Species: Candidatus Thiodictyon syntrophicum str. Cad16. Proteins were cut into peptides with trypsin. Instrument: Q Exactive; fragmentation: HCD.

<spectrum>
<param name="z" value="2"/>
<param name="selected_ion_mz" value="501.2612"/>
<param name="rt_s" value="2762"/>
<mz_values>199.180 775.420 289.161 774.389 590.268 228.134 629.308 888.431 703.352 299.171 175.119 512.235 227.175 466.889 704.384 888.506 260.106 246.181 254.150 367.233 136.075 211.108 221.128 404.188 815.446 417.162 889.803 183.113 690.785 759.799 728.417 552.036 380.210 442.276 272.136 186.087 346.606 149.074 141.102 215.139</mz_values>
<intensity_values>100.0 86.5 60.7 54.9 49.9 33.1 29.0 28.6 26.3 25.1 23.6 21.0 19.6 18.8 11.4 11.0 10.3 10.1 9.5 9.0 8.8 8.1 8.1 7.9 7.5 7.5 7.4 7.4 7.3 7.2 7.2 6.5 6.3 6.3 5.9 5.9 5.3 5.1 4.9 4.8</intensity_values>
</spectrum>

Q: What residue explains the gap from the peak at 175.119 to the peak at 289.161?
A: That is a gap of 114.042, so it matches asparagine (N) (residue mass 114.043).

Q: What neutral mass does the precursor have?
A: M = (m/z − 1.00728) × 2 = 1000.508 Da.

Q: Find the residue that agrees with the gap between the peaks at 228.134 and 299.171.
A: Observed difference: 71.037. Matching residue: alanine (A). Residue mass: 71.037.

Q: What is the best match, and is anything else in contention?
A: INALWDNR [0.99]

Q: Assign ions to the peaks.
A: 175.12 = y(1) | 186.09 = NA internal | 211.11 = b(2)-NH3 | 228.13 = b(2) | 272.14 = y(2)-NH3 | 289.16 = y(2) | 299.17 = b(3) | 404.19 = y(3) | 590.27 = y(4) | 703.35 = y(5) | 774.39 = y(6) | 888.43 = y(7)

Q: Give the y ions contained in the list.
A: y1, y2, y3, y4, y5, y6 and y7.

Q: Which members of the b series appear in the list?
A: b2 and b3.